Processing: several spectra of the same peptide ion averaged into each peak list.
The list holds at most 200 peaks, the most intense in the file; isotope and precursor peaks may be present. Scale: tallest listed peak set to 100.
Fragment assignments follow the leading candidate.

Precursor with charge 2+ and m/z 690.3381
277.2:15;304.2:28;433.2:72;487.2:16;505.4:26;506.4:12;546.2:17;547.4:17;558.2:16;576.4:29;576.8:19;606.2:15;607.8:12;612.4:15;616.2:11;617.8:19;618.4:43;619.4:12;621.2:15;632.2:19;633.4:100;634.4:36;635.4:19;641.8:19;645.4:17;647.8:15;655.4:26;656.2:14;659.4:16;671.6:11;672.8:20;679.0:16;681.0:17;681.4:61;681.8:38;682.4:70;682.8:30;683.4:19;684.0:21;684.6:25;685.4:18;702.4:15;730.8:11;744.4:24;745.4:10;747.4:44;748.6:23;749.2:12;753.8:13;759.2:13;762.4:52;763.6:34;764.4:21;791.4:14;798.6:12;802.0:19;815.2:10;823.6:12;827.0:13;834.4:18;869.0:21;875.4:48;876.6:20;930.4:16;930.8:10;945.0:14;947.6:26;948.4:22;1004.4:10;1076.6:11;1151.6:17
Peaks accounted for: y5 = 633.4, y3 = 433.2, parent-H2O²⁺ = 681.4, y6 = 762.4, y7 = 875.4, b6 = 747.4, b5 = 618.4, y5 M+1 = 634.4, y9²⁺ = 576.4, y2 = 304.2, b8 = 947.6, b4 = 505.4, y6-H2O = 744.4, b6 M+1 = 748.6, y7 M+1 = 876.6, b7 = 834.4, y4 = 546.2, y9 = 1151.6, b4-H2O = 487.2, b5 M+1 = 619.4, b9 = 1076.6, y8 = 1004.4
Match: LDFELESLEER (secure)
Formula: C60H94N14O23; Calculated mass: 1378.6616 Da; Intensity explained: 45%; Cleavages seen: 8 of 10; Residues whose order the peaks leave open: L1-D2, E10-R11

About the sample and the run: This sample is of Danio rerio origin. The data were collected using CID fragmentation. Fragments were measured at unit resolution, so match them within 0.5 m/z.